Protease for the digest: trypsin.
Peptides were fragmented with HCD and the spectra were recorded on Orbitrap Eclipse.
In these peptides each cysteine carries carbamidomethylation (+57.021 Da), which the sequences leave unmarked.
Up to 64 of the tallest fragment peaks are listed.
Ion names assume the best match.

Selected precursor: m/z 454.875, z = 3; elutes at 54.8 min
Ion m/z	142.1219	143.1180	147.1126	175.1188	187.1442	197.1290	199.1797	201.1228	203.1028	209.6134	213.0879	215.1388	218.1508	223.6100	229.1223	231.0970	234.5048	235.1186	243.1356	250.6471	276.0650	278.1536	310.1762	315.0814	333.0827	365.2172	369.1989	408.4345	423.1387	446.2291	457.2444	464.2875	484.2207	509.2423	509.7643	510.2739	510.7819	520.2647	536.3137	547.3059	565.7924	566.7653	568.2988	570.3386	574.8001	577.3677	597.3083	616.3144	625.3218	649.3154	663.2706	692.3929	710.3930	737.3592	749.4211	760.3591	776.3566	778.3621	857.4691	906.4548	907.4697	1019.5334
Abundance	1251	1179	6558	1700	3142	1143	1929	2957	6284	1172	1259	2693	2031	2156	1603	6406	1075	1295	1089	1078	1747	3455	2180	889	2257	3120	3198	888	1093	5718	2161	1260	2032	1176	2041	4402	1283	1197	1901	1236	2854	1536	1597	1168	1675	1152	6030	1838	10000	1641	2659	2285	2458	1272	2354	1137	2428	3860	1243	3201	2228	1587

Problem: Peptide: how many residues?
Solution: Residue count: 11.

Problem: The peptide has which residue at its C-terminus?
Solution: R, arginine.

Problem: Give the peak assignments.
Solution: y1 175.1188, y3 369.1989, y4 484.2207, y5 597.3083, y6 710.3930, y7 857.4691, y9 2+ 566.7653, b2 231.0970, b2-H2O 213.0879, a2 203.1028

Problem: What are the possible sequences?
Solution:
1. TEDCFILDHGR (0.99)
Probably co-isolated: CGDLVFAK (2+), giving y1 147.1126, y2 218.1508, b3 333.0827, y3 365.2172, y4 464.2875, y5 577.3677, y6 692.3929, y7 749.4211